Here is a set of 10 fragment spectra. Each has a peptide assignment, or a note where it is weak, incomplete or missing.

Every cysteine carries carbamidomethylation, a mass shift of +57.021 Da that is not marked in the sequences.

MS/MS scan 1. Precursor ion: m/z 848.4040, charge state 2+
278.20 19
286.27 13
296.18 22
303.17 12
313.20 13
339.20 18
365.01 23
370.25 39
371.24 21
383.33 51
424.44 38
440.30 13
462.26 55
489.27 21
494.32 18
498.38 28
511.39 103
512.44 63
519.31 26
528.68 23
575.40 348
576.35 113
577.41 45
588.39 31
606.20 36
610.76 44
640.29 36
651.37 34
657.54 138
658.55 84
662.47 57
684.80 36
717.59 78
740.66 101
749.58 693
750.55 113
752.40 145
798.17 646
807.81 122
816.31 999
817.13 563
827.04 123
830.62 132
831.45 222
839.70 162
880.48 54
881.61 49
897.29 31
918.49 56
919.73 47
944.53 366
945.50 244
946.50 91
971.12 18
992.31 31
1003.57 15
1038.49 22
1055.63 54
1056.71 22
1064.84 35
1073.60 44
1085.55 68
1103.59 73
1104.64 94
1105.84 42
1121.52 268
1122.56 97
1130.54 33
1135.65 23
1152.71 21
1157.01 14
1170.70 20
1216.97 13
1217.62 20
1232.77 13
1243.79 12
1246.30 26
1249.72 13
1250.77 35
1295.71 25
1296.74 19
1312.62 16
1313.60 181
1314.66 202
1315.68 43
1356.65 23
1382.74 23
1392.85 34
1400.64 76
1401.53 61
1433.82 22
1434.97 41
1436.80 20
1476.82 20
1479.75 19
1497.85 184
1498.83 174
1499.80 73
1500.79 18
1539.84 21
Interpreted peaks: 278.20 [b3-H2O] | 296.18 [b3] | 383.33 [b4] | 575.40 [y5] | 576.35 [y5 13C] | 657.54 [y12++] | 740.66 [y14-H2O++] | 749.58 [y14++] | 752.40 [b8] | 798.17 [y15++] | 831.45 [b9-H2O] | 839.70 [parent-H2O++] | 944.53 [y8] | 945.50 [y8 13C] | 1055.63 [y9-NH3] | 1056.71 [y9-NH3 13C] | 1103.59 [b11-H2O] | 1104.64 [b11-NH3] | 1105.84 [b11-NH3 13C] | 1121.52 [b11] | 1122.56 [b11 13C] | 1217.62 [b12-NH3] | 1295.71 [y12-H2O] | 1313.60 [y12] | 1382.74 [y13-H2O] | 1400.64 [y13] | 1401.53 [y13 13C] | 1479.75 [y14-H2O] | 1497.85 [y14] | 1498.83 [y14 13C]
Ranking:
1) TPPSPSGQPE[Methyl]EP[Oxidation]GMVR, tentative
2) TPPSPSGQPE[Methyl]EPGM[Oxidation]VR, doubtful
3) TPPSPSGQPEE[Methyl]PGM[Oxidation]VR, doubtful
From protein: SH3KBP1-binding protein 1 (SHKBP1, Q8TBC3); Precursor neutral mass: 1694.793 Da

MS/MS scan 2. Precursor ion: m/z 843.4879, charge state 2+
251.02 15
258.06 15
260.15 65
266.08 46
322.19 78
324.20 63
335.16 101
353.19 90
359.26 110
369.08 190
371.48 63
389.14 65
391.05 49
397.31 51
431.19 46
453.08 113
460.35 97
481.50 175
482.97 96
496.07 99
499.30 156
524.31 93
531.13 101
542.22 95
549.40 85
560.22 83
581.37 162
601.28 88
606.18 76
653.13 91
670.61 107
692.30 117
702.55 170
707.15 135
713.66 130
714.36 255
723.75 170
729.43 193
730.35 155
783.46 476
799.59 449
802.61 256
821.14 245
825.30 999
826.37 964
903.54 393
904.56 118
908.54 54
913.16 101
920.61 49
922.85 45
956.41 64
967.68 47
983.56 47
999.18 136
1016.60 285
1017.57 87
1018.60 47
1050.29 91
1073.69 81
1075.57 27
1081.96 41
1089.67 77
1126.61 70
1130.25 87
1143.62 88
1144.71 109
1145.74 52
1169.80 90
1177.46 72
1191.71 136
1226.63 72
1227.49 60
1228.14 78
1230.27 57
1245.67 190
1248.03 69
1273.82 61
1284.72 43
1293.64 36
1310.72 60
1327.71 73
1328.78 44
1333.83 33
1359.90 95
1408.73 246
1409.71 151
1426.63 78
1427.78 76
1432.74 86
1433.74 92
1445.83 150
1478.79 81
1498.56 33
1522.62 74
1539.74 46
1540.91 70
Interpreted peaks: 260.15 [y2] | 359.26 [y3] | 460.35 [y4] | 524.31 [b5-H2O] | 542.22 [b5] | 783.46 [b7] | 802.61 [y7] | 903.54 [y8] | 904.56 [y8 13C] | 1016.60 [y9] | 1017.57 [y9 13C] | 1126.61 [y10-H2O] | 1144.71 [y10] | 1145.74 [y10 13C] | 1226.63 [b11] | 1227.49 [b11 13C] | 1245.67 [y11] | 1310.72 [b12-NH3] | 1327.71 [b12] | 1328.78 [b12 13C] | 1408.73 [b13-H2O] | 1426.63 [b13] | 1445.83 [y13] | 1539.74 [b14]
Ranking:
1) [Delta:H(2)C(2)]-ITSLTQLTDNLTVLK, fairly confident
Bond coverage: 10 of 14; From protein: E3 ubiquitin-protein ligase TRIM32 (TRIM32, Q13049); Precursor neutral mass: 1684.961 Da; Stretches of unproven order: I1-T2, S3-L4, D9-L11

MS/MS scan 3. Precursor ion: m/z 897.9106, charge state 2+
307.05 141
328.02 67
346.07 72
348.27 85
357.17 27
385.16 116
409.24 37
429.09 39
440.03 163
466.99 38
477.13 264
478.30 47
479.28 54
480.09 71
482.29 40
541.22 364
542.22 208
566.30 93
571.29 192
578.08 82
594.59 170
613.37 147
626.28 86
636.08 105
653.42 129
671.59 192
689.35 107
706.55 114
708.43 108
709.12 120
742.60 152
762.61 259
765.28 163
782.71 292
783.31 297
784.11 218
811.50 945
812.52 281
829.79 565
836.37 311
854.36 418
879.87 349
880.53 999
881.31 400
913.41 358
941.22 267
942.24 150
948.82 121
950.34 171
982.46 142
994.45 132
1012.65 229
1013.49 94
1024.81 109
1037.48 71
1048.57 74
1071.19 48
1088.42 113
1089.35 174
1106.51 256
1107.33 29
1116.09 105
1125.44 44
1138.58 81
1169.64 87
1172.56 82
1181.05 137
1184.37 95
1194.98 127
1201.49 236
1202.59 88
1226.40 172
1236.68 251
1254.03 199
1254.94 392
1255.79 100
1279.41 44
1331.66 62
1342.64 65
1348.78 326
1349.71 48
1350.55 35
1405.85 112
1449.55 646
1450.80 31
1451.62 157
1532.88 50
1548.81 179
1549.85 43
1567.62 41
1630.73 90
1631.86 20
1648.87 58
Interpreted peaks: 307.05 [y2] | 541.22 [y4] | 578.08 [b5] | 765.28 [y6-H2O] | 783.31 [y6] | 836.37 [b7-H2O] | 854.36 [y7] | 941.22 [y8 or b8] | 994.45 [b9-H2O] | 1012.65 [b9] | 1013.49 [b9 13C] | 1125.44 [b10] | 1236.68 [b11-H2O] | 1630.73 [b14-H2O] | 1631.86 [b14-H2O 13C] | 1648.87 [b14]
Ranking:
1) MVVTFLM[Dioxidation]SALESM[Oxidation]CK, leaning
2) M[Dioxidation]VVTFLMSALESM[Oxidation]CK, doubtful
From protein: General transcription factor II-I (GTF2I, P78347); Precursor neutral mass: 1793.807 Da

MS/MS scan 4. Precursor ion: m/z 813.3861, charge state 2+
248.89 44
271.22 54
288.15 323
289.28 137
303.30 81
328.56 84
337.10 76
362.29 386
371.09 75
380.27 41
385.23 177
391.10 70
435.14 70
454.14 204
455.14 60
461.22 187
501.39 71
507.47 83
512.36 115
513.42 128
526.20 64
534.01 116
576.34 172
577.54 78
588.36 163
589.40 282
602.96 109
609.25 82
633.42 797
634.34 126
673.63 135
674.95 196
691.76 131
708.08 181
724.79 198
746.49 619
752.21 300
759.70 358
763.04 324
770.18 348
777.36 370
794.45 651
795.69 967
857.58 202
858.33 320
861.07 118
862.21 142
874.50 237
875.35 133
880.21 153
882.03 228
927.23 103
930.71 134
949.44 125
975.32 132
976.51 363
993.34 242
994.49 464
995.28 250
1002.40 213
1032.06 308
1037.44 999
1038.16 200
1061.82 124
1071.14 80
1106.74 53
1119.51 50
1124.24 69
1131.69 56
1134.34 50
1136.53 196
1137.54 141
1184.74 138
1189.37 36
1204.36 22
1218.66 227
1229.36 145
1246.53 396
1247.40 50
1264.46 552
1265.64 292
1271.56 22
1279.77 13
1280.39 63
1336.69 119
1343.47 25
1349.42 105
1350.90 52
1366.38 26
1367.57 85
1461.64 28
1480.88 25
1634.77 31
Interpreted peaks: 362.29 [y3] | 461.22 [y4] | 576.34 [y5] | 589.40 [b6] | 633.42 [y6] | 634.34 [y6 13C] | 746.49 [y7] | 752.21 [b7] | 770.18 [y14++] | 874.50 [y8] | 875.35 [y8 13C] | 880.21 [b8] | 993.34 [b9] | 1037.44 [y9] | 1119.51 [y10-NH3] | 1136.53 [y10] | 1137.54 [y10 13C] | 1246.53 [b12-H2O] | 1247.40 [b12-H2O 13C] | 1264.46 [b12] | 1265.64 [b12 13C] | 1279.77 [y11] | 1461.64 [b14-H2O]
Ranking:
1) SGDSE[Methyl]VYQLGDVSQK, leaning
2) SGD[Methyl]SEVYQLGDVSQK, doubtful
From protein: Single-stranded DNA-binding protein, mitochondrial (SSBP1, Q04837); Precursor neutral mass: 1624.758 Da

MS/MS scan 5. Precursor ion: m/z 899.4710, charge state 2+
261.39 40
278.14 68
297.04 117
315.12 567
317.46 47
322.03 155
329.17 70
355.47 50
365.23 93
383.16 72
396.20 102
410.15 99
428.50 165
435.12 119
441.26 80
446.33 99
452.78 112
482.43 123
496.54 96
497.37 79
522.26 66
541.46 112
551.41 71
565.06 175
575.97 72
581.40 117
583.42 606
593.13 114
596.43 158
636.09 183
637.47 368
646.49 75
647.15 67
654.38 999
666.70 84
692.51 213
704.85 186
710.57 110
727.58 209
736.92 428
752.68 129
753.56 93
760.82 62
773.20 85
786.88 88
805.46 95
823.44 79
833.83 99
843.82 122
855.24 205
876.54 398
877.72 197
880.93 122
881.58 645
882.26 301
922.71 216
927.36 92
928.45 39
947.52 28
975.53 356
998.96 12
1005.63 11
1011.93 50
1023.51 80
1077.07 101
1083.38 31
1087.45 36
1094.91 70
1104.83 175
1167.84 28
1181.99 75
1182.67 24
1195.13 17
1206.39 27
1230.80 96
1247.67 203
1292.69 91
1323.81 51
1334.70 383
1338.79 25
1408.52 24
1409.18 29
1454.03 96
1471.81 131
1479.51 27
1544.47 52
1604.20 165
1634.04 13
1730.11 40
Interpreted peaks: 446.33 [b5-H2O] | 551.41 [b6] | 727.58 [y14-H2O++] | 805.46 [b8-H2O] | 823.44 [b8] | 855.24 [y17-H2O++] | 876.54 [y9] | 877.72 [y9 13C] | 922.71 [b9] | 975.53 [y10] | 1005.63 [b10-H2O] | 1023.51 [b10] | 1104.83 [y11] | 1247.67 [y12] | 1292.69 [b13-NH3] | 1334.70 [y13] | 1471.81 [y14] | 1634.04 [b17-H2O]
Ranking:
1) AALAHSE[Methyl]EVTASQVAATK, fairly confident
Formula: C76H128N22O28; Bond coverage: 7 of 17; From protein: Plectin (PLEC, Q15149); Precursor neutral mass: 1796.927 Da; Stretches of unproven order: A1-A4, A11-K18

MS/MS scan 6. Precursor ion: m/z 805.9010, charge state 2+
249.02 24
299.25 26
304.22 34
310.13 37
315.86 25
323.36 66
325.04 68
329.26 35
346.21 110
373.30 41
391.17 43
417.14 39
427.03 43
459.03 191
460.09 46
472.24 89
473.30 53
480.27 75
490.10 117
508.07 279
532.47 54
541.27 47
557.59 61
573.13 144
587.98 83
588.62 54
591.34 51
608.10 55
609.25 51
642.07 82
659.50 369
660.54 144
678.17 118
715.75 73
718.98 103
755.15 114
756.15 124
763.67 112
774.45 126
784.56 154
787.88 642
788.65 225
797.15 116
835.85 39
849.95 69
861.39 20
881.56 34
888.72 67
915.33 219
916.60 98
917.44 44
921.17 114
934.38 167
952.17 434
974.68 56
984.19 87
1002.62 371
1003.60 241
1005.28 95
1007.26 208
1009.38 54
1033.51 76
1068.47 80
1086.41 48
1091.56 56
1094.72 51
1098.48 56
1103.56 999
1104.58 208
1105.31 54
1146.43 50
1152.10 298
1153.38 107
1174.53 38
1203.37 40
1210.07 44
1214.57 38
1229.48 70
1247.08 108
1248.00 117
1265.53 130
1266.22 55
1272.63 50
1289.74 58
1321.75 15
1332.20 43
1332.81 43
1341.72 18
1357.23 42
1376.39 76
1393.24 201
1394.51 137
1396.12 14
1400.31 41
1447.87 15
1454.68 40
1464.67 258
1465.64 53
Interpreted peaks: 346.21 [y3] | 391.17 [b4-H2O] | 459.03 [y4] | 460.09 [y4 13C] | 490.10 [b5-H2O] | 508.07 [b5] | 587.98 [y5] | 659.50 [y6] | 660.54 [y6 13C] | 678.17 [b7-H2O] | 718.98 [y13++] | 915.33 [y8] | 934.38 [b9-H2O] | 952.17 [b9] | 1002.62 [y9] | 1003.60 [y9 13C] | 1005.28 [b10-H2O] | 1086.41 [y10-NH3] | 1103.56 [y10] | 1104.58 [y10 13C] | 1265.53 [b12] | 1272.63 [y12-NH3] | 1289.74 [y12] | 1376.39 [b13-NH3] | 1464.67 [b14] | 1465.64 [b14 13C]
Ranking:
1) SSM[Oxidation]SVTSLE[Methyl]AELQAK, leaning
Precursor neutral mass: 1609.787 Da

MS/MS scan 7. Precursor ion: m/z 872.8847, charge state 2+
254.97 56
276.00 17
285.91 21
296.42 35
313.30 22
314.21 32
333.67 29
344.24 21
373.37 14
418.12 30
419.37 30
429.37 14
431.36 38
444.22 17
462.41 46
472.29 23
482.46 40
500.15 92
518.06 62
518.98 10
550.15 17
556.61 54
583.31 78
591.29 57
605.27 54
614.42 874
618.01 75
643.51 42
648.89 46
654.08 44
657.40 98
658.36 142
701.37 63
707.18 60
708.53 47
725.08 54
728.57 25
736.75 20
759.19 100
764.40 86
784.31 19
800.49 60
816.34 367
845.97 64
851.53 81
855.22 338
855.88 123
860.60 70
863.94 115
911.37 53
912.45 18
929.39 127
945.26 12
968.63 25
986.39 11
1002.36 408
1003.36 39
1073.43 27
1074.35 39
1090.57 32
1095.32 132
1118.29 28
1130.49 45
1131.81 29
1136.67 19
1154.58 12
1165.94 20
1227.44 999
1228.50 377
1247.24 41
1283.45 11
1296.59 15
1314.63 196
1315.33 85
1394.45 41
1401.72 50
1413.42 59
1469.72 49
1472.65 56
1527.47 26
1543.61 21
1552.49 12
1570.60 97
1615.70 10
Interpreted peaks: 254.97 [b2-H2O] | 344.24 [b3] | 500.15 [b5-H2O] | 518.06 [b5] | 518.98 [b5 13C] | 591.29 [y5] | 614.42 [y13++] | 654.08 [b7-H2O] | 701.37 [y15++] | 736.75 [y16++] | 759.19 [y7] | 816.34 [y8] | 863.94 [parent-H2O++] | 911.37 [b10-H2O] | 912.45 [b10-H2O 13C] | 929.39 [b10] | 986.39 [b11] | 1002.36 [y10] | 1003.36 [y10 13C] | 1073.43 [y11] | 1130.49 [y12] | 1227.44 [y13] | 1228.50 [y13 13C] | 1283.45 [b14] | 1314.63 [y14] | 1394.45 [b15-H2O] | 1401.72 [y15] | 1469.72 [b16] | 1472.65 [y16] | 1570.60 [b17]
Ranking:
1) EE[Methyl]ASSPGAGEGPAEEGTR, tentative
2) E[Methyl]EASSPGAGEGPAEEGTR, doubtful
From protein: Protein FAM83H (FAM83H, Q6ZRV2); Precursor neutral mass: 1743.755 Da

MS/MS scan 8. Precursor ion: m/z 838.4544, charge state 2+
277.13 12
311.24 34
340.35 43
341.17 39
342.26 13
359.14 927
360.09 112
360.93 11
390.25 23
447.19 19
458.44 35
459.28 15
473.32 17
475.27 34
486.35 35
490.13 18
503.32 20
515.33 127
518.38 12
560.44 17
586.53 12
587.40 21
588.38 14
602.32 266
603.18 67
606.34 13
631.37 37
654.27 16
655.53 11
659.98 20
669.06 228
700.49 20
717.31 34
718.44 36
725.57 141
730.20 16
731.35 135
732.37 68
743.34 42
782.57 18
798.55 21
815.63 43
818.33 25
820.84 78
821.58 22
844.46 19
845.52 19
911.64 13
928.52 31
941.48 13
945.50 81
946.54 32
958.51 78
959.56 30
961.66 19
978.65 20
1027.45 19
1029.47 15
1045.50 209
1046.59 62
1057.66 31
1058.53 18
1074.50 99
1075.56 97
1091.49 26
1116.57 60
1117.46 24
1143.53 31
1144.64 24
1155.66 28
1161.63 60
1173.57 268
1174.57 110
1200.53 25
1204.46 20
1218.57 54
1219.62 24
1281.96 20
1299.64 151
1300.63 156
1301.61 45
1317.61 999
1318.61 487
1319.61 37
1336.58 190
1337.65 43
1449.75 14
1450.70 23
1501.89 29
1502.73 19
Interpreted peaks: none
Ranking: not identified
Precursor neutral mass: 1674.894 Da

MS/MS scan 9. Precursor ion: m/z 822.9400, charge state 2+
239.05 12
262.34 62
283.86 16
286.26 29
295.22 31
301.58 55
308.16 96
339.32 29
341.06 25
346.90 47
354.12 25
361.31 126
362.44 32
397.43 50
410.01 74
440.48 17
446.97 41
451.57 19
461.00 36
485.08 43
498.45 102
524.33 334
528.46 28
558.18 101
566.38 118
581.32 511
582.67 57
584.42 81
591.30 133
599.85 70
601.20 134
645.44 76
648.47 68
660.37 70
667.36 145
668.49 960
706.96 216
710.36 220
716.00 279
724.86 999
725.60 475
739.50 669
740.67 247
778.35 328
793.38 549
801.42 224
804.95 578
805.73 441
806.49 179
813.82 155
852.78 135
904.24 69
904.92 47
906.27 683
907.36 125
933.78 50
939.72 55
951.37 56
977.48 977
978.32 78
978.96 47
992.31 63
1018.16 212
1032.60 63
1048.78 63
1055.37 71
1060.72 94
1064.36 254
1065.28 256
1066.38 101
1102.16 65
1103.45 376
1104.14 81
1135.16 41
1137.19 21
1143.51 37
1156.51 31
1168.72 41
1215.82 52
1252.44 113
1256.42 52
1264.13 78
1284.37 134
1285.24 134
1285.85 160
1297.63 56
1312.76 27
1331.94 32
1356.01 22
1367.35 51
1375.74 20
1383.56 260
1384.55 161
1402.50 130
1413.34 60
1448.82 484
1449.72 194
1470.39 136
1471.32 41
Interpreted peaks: 262.34 [y2] | 361.31 [y3] | 362.44 [y3 13C] | 524.33 [y4] | 581.32 [y5] | 667.36 [y12-H2O++] | 668.49 [y6] | 716.00 [y13-H2O++] | 724.86 [y13++] | 739.50 [y7] | 740.67 [y7 13C] | 793.38 [b7] | 813.82 [parent-H2O++] | 906.27 [b8] | 907.36 [b8 13C] | 951.37 [y9] | 977.48 [b9] | 978.32 [b9 13C] | 1064.36 [b10] | 1103.45 [b11-H2O] | 1252.44 [y11] | 1383.56 [b13] | 1384.55 [b13 13C] | 1448.82 [y13] | 1449.72 [y13 13C]
Ranking:
1) [Delta:H(2)C(2)]-AVPVWDVLASGYVSR, fairly confident
Bond coverage: 10 of 14; From protein: Epiplakin (EPPK1, P58107); Precursor neutral mass: 1643.865 Da; Stretches of unproven order: A1-V2, P3-V4, W5-D6, S14-R15

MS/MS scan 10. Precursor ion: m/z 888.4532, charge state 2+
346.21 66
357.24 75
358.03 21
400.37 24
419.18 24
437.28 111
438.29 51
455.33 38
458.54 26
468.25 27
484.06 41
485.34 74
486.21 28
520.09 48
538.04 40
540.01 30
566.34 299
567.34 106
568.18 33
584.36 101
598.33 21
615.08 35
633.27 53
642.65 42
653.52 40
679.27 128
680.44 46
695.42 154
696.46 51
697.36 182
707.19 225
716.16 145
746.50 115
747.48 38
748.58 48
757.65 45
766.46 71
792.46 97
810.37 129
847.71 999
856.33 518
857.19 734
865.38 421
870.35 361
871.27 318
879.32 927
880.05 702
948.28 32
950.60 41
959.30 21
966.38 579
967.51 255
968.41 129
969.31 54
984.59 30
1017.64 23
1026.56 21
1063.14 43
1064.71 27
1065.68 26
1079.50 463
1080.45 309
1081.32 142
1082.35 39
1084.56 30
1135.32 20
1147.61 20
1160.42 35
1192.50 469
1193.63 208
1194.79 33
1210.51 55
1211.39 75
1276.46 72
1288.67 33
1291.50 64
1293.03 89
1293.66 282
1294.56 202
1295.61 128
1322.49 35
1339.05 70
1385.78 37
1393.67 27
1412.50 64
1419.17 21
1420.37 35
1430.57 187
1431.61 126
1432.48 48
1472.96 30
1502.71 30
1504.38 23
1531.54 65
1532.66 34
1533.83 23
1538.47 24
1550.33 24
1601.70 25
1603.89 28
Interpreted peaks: 346.21 [b3] | 419.18 [y3-H2O] | 437.28 [y3] | 566.34 [y4] | 567.34 [y4 13C] | 584.36 [b5] | 679.27 [b6-H2O] | 680.44 [b6-H2O 13C] | 695.42 [y5] | 696.46 [y5 13C] | 697.36 [b6] | 716.16 [y12++] | 792.46 [b7-H2O or b14-H2O++] | 810.37 [b7] | 865.38 [y7] | 879.32 [parent-H2O++] | 966.38 [y8] | 967.51 [y8 13C] | 1079.50 [y9] | 1080.45 [y9 13C] | 1192.50 [y10] | 1193.63 [y10 13C] | 1210.51 [b11] | 1293.66 [y11] | 1294.56 [y11 13C] | 1430.57 [y12] | 1431.61 [y12 13C] | 1502.71 [b13] | 1601.70 [b14]
Ranking:
1) [Acetyl]-MATHTLITGLEEYVR, leaning
Precursor neutral mass: 1774.892 Da

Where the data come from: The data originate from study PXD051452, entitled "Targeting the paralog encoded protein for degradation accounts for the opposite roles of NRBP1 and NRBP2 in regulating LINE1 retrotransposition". The sample derives from Homo sapiens. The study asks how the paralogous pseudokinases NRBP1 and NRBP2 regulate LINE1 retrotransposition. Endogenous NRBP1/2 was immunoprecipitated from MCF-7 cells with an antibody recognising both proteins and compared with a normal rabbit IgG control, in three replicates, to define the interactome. Proteins were cut into peptides with trypsin. Expect fragment mass errors of up to 0.5 m/z.